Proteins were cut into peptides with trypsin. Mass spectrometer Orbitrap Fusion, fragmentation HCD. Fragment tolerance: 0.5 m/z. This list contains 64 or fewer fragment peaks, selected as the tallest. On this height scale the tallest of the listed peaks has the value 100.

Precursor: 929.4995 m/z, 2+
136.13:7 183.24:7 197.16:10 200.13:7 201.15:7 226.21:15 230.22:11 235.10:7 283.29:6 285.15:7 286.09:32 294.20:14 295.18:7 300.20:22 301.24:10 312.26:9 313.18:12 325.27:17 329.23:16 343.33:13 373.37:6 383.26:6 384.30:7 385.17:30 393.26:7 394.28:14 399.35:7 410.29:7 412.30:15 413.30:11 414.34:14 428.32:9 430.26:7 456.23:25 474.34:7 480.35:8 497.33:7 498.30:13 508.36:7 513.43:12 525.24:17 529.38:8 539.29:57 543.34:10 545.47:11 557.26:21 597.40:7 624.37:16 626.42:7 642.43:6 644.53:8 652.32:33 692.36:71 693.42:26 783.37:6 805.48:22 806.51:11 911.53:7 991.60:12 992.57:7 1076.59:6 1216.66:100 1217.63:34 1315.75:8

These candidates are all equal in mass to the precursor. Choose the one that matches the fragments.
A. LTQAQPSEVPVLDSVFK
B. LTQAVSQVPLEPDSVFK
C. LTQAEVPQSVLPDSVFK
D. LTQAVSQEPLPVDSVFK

Select C (LTQAEVPQSVLPDSVFK). Count the b and y ions that match: 5 for A, 7 for B, 12 for C and 6 for D.

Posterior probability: 0.99
Peak identities: b2-H2O at 197.16, y2 at 294.20, b3-H2O at 325.27, b3 at 343.33, y3 at 393.26, b4 at 414.34, y4 at 480.35, b5-H2O at 525.24, b5 at 543.34, b6-H2O at 624.37, b6 at 642.43, y6 at 692.36, y6 isotope at 693.42, y7 at 805.48, y7 isotope at 806.51, y9 at 991.60, y9 isotope at 992.57, y11 at 1216.66, y11 isotope at 1217.63, y12 at 1315.75